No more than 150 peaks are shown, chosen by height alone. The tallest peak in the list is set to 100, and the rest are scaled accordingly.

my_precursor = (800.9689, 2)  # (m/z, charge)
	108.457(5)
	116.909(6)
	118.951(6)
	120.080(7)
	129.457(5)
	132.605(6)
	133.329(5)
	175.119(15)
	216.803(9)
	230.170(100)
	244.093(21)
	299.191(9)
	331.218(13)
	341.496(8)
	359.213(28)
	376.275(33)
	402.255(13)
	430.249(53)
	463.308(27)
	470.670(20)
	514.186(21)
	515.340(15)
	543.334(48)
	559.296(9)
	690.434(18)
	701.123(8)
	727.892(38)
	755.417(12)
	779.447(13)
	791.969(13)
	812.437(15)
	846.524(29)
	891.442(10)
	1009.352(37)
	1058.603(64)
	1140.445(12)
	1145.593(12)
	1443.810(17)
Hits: {"[TMT6plex]-EALPDGVNISK[TMT6plex]": "confident, 99%"}
Mods: a TMT 6/10/11-plex tag on the N-terminus and a TMT 6/10/11-plex tag on K11
Elemental formula: C65[13C]8H123N15[15N]2O22
Calculated monoisotopic mass: 1599.9238 Da
Error: -0.3 ppm
Cleavages seen: 8 of 10
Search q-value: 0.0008
Species: Canis lupus
Identified fragments:
whole tag 230.170
y8 1058.603
b2 430.249
b3 543.334
y1 376.275
y6 846.524
b1 359.213
y2 463.308
y4 690.434
b6 812.437
a3 515.340
precursor-18^2+ 791.969
a2 402.255
a1 331.218
b5 755.417

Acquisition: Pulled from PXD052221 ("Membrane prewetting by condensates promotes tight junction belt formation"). Sample: Canis lupus familiaris. Time-resolved APEX2 proximity proteomics of ZO-1 in MDCK-II cells after a calcium switch, to follow how tight junction composition changes during belt assembly. Samples are compared with the calcium-depleted state (time zero) using TMT10plex labelling. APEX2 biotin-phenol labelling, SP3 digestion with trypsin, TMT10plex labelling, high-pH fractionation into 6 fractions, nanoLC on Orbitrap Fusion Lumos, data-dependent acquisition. Sample details: strain: MDCK-II. The proteins were cleaved with trypsin. Tandem mass spectra were obtained on Orbitrap Fusion Lumos.